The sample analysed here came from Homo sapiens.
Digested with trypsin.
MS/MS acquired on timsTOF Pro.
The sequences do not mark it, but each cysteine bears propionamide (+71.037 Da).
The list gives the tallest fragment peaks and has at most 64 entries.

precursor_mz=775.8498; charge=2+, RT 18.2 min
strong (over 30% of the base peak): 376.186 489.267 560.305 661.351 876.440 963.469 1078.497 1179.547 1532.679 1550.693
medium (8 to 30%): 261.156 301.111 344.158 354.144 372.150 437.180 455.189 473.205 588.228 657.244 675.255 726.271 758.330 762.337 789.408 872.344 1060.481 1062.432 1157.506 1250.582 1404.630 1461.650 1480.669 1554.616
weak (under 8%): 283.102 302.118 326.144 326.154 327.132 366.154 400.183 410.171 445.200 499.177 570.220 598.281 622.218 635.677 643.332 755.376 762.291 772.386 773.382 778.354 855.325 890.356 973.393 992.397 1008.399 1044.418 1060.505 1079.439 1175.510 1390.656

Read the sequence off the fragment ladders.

The precursor sits at m/z 775.8498 with charge 2+, so the neutral mass is 1549.685 Da.

y ladder from the C-terminus, baseline water + proton = 19.018:
y2 261.156: +242.138 = a mass that would fit E + L/I, or K + N
y3 376.186: +115.030 = D
y4 489.267: +113.081 = L/I
y5 560.305: +71.038 = A
y6 661.351: +101.046 = T
y7 789.408: +128.057 = Q
y8 876.440: +87.032 = S
y9 963.469: +87.029 = S
y10 1078.497: +115.028 = D
y11 1179.547: +101.050 = T
y12 1250.582: +71.035 = A
Last y ion to MH+: 300.11 = a mass that would fit H + Y, or N + W

With a proton (1.007) as the starting point, the b ladder from the N-terminus reads:
b? 301.111: +300.104 = a mass that would fit H + Y, or N + W
b? 372.150: +71.039 = A
b? 473.205: +101.055 = T
b? 588.228: +115.023 = D
b? 675.255: +87.027 = S
b? 762.291: +87.036 = S
b? 890.356: +128.065 = Q
b? 1062.432: +172.076 = a mass that would fit A + T
b? 1175.510: +113.078 = L/I
MH+ less water exceeds the last b ion by 357.17, corresponding to residues left unassigned

Putting the steps together: [300.104 Da]ATDSSQTALD[242.138 Da]. This is not a full sequence. L = Leu or Ile.

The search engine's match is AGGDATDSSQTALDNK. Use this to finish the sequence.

AGGD weighs 300.107, for the gap of 300.104.
NK weighs 242.138, for the gap of 242.138.
Peptide mass: 1549.686 Da (calculated).

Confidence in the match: secure
Peak labels:
mz,ion
261.156,y2
283.102,b4-H2O
301.111,b4
344.158,a5
354.144,b5-H2O
372.150,b5
376.186,y3
455.189,b6-H2O
473.205,b6
489.267,y4
560.305,y5
570.220,b7-H2O
588.228,b7
643.332,y6-H2O
657.244,b8-H2O
661.351,y6
675.255,b8
762.291,b9
772.386,y7-NH3
789.408,y7
872.344,b10-H2O
876.440,y8
890.356,b10
963.469,y9
973.393,b11-H2O
1044.418,b12-H2O
1060.481,y10-H2O
1062.432,b12
1078.497,y10
1157.506,b13-H2O
1175.510,b13
1179.547,y11
1250.582,y12
1404.630,y14-H2O
1461.650,y15-H2O
1550.693,parent